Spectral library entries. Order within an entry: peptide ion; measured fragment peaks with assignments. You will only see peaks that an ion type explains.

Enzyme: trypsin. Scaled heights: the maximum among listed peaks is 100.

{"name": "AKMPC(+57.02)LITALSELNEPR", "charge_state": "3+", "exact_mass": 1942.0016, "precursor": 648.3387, "MZ": [175.118, 200.139, 201.123, 217.082, 272.172, 371.174, 515.257, 628.341, 701.345, 757.384, 814.427, 844.416, 957.503, 986.520, 1129.578], "height": [17, 23, 16, 11, 52, 13, 47, 52, 13, 42, 13, 100, 28, 26, 16], "assignment": ["y1", "b2", "internal LS", "internal SE", "y2", "internal PC(+57.02)L", "y4", "y5", "b6", "y6", "b7", "y7", "y8", "b9", "y10"]}
ID confidence: 99%

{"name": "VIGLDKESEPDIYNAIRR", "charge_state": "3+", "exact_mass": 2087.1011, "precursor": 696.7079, "MZ": [175.119, 185.165, 186.087, 213.160, 270.181, 299.170, 453.269, 559.309, 625.989, 663.683, 667.344, 731.867, 795.916, 853.427, 909.973, 929.971, 930.479, 938.481, 995.024], "height": [23, 57, 7, 20, 22, 7, 32, 21, 48, 29, 29, 33, 41, 47, 9, 7, 10, 100, 8], "assignment": ["y1", "a2", "internal NA", "b2", "b3", "internal NAI", "y7++", "y9++", "y16+++", "y17+++", "y11++", "y12++", "y13++", "y14++", "y15++", "y16-NH3++", "y16-NH3++ isotope", "y16++", "y17++"]}
ID confidence: 99%

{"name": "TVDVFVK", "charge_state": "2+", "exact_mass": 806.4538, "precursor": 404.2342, "MZ": [72.081, 74.061, 84.081, 88.040, 120.081, 129.102, 130.086, 147.113, 173.128, 183.112, 187.107, 201.123, 215.103, 219.150, 228.169, 246.181, 247.144, 362.170, 393.250, 461.237, 492.319, 607.344, 706.409], "height": [50, 12, 13, 6, 18, 32, 8, 17, 100, 2, 5, 17, 10, 5, 2, 10, 3, 20, 8, 3, 5, 21, 2], "assignment": ["immonium V", "a1", "immonium K-NH3", "immonium D", "immonium F", "y1-H2O", "y1-NH3", "y1", "a2", "b2-H2O", "internal VD-CO", "b2", "internal VD", "internal VF-CO", "y2-H2O", "y2", "internal VF", "internal DVF", "y3", "internal VDVF", "y4", "y5", "y6"]}
ID confidence: 98%